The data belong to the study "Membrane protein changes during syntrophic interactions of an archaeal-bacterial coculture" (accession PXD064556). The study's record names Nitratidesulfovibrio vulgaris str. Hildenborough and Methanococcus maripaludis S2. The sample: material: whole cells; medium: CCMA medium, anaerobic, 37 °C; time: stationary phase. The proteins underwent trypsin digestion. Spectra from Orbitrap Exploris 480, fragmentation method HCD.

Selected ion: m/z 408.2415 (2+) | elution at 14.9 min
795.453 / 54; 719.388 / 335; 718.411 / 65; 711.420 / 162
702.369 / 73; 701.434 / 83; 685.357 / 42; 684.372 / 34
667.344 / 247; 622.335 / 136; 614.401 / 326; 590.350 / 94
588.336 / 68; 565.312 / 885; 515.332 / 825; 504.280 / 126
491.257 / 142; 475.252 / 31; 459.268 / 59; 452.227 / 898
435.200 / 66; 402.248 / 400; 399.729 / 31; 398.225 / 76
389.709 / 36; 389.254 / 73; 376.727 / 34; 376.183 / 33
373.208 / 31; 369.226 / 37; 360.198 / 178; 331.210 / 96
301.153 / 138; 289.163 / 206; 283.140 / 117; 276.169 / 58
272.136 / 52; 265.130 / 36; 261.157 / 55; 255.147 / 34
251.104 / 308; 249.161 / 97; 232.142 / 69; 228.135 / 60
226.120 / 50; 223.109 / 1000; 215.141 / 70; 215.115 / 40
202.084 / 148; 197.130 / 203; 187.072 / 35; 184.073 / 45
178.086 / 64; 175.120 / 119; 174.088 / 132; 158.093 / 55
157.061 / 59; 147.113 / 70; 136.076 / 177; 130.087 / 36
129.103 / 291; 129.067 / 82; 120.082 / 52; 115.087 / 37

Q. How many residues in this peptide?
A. Its length is 8 residues.

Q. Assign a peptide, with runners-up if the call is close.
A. NSVLAVGR
Estimated probability: 99%
Could also be: -

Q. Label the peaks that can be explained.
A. 158.093 y1-NH3, 174.088 a2, 175.120 y1, 184.073 b2-H2O, 202.084 b2, 215.115 y2-NH3, 228.135 internal-AVG, 232.142 y2, 283.140 b3-H2O, 301.153 b3, 331.210 y3, 399.729 p-NH3²⁺, 402.248 y4, 515.332 y5, 614.401 y6, 701.434 y7

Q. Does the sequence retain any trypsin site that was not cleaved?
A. No site was missed.

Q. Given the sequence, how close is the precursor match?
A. Compared with the calculated m/z (408.2403), the error amounts to +2.9 ppm.